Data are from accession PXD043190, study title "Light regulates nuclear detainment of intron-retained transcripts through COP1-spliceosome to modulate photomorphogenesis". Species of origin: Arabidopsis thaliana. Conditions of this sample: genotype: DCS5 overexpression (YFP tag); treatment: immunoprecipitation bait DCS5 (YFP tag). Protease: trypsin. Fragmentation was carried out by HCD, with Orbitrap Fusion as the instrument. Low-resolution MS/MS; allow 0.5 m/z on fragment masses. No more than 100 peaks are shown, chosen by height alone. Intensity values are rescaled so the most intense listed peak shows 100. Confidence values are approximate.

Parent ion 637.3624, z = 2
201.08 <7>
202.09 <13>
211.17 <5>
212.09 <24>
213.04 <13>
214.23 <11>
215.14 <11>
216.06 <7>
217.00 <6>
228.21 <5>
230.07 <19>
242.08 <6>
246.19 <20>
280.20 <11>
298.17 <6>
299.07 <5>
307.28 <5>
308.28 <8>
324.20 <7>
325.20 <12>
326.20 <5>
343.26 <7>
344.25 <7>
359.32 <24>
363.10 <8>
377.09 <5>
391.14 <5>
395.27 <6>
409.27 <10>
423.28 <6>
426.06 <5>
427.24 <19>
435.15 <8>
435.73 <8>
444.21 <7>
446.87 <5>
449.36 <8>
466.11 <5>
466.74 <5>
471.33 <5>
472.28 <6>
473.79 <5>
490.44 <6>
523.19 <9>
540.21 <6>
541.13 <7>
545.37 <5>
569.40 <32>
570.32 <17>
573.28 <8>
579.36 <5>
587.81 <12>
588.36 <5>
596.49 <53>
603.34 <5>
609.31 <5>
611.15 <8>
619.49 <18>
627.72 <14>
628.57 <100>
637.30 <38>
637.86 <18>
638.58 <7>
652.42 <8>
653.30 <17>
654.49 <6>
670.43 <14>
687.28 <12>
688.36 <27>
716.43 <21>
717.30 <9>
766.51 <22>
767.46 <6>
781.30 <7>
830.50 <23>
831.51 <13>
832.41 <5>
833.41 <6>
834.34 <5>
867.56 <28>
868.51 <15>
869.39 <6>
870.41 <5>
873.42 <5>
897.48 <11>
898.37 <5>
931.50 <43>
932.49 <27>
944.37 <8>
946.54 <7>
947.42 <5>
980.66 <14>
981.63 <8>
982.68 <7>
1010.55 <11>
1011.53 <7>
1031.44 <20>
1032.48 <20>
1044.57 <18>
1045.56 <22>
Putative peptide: QTITNM(ox)PILVK
Estimated probability: 0.99
PTMs: oxidation on M6
Chemical formula: C56H100N14O17S
Share of listed intensity explained: 41%
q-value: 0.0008
Residues the ladder does not order: Q1-T2, V10-K11
Assigned peaks: 202.09 a_2, 212.09 b_2-H2O, 228.21 y_2-H2O, 230.07 b_2, 246.19 y_2, 325.20 b_3-H2O, 343.26 b_3, 359.32 y_3, 427.24 b_4-NH3, 444.21 b_4, 472.28 y_4, 540.21 b_5-H2O, 569.40 y_5, 628.57 precursor-H2O^2, 687.28 b_6-H2O, 688.36 b_6-NH3, 716.43 y_6, 717.30 y_6+i, 830.50 y_7, 831.51 y_7+i, 897.48 b_8-H2O, 931.50 y_8, 932.49 y_8+i, 1010.55 b_9-H2O, 1044.57 y_9